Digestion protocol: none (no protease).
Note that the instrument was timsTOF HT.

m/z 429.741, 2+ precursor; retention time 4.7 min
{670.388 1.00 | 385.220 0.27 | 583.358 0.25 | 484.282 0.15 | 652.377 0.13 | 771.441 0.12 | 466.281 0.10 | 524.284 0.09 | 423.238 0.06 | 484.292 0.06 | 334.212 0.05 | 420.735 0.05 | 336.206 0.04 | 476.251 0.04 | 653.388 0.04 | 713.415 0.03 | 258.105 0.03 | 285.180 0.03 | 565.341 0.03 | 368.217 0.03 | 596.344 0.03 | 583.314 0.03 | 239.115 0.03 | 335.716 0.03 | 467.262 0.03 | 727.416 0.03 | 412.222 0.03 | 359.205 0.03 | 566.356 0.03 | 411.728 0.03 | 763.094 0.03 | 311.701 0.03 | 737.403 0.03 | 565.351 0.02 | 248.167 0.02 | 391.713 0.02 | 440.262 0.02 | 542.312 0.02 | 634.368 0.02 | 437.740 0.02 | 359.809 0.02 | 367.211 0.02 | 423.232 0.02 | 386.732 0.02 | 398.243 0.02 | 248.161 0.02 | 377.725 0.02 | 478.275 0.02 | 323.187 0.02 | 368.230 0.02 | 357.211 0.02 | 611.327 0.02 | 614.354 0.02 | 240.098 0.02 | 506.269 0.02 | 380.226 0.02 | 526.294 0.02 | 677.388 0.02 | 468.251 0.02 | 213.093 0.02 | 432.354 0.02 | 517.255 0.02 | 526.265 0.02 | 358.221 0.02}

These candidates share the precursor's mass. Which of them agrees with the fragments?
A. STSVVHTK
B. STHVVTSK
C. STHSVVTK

A fits best. Ion types: b and y; matched: 6 for A, 3 for B and 3 for C.

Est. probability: 99%
Ions assigned: {"248.161": "y2 +TK", "385.220": "y3 +H", "484.292": "y4 +V", "583.358": "y5 +V", "670.388": "y6 +S", "771.441": "y7 +T", "367.211": "y3-H2O", "466.281": "y4-H2O", "467.262": "y4-NH3", "565.341": "y5-H2O", "652.377": "y6-H2O", "258.105": "b3-H2O", "420.735": "prec-H2O^2", "239.115": "internal HT", "336.206": "internal VVH", "423.238": "internal SVVH"}